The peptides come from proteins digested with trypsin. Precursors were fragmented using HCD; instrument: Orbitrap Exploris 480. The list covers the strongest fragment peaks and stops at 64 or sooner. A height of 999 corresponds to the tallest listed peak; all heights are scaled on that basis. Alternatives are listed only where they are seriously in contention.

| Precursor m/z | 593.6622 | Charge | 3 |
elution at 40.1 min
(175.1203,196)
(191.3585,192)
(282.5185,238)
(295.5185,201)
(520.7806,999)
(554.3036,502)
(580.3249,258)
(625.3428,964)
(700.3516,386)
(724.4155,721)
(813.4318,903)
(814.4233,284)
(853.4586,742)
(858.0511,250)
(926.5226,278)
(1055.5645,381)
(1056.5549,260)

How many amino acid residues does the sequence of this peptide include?
Residue count: 14.

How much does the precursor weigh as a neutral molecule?
From (m/z − 1.00728) × 3 we get 1777.965 Da.

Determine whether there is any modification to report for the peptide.
None.

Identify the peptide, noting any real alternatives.
EDRLWLLEVAEHLR 0.99

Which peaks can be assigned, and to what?
175.1203: y1, 554.3036: y4, 625.3428: y5, 724.4155: y6, 853.4586: y7, 700.3516: b5, 813.4318: b6, 926.5226: b7, 1055.5645: b8

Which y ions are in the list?
y1, y4, y5, y6 and y7.

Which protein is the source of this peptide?
TPM domain-containing protein (C3Y92_15180, A0A4P6HSV7, Solidesulfovibrio carbinolicus), residues 61 to 74.